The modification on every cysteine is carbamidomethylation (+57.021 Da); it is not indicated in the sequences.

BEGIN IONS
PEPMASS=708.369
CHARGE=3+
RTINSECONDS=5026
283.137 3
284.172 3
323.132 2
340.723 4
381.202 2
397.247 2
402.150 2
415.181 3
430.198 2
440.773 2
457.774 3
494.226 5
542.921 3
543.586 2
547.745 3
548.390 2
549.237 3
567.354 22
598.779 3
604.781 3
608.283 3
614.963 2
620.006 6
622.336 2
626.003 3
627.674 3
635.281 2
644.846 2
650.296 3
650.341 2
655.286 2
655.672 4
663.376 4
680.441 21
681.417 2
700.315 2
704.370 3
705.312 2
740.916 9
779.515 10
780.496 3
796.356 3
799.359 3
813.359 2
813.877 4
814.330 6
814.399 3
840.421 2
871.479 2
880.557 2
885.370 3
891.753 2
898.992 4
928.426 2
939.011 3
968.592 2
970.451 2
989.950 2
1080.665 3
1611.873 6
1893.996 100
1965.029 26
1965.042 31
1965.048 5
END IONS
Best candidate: ASAPGQMGVEDLSTVLGLLHK
Est. probability: 99%
Molecular formula: C92H155N25O30S | Intensity explained: 52%
Peak identities:
283.137	internal-PGQ
284.172	y2
340.723	y6 2+
567.354	y5
680.441	y6
700.315	b8
740.916	y14 2+
779.515	y7
880.557	y8
898.992	y17 2+
928.426	b10
939.011	y18-NH3 2+
1080.665	y10
1611.873	y15
1893.996	y18
1965.048	y19

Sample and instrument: Cleaved with trypsin.